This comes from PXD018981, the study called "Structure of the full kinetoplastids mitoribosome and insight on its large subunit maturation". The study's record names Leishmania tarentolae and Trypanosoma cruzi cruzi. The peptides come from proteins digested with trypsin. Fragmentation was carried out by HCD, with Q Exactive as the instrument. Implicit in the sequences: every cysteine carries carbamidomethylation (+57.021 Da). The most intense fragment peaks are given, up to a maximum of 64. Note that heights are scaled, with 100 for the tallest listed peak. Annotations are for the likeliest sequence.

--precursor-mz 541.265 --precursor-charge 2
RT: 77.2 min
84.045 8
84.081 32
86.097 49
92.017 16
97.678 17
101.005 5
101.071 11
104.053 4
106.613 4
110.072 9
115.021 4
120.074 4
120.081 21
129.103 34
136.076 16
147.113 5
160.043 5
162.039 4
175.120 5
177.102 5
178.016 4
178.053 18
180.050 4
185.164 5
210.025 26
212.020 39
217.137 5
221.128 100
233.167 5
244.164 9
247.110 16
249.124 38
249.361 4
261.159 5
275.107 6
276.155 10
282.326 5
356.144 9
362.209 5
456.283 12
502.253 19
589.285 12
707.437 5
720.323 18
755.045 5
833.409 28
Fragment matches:
mz,ion
147.113,y1+
276.155,y2+
502.253,y4+
589.285,y5+
720.323,y6+
833.409,y7+
249.124,b2+
362.209,b3+
129.103,y1-H2O+
221.128,a2+
233.167,int(FL-CO)
261.159,int(FL)
356.144,int(PEE)
84.045,immonium E-H2O
84.081,immonium K-NH3
86.097,immonium L/I
104.053,immonium M
120.081,immonium F
ID: TFLMSPEEK
Estimated confidence: 99%
Molecular formula: C48H76N10O16S
Theoretical neutral mass: 1080.5161 Da
Matched intensity: 60%
Bond coverage: 6 of 8
Source protein: Uncharacterized protein (LtaPh_1415400, A0A640KCN8)
Taxon: Leishmania tarentolae
Observed mass: 1080.515 Da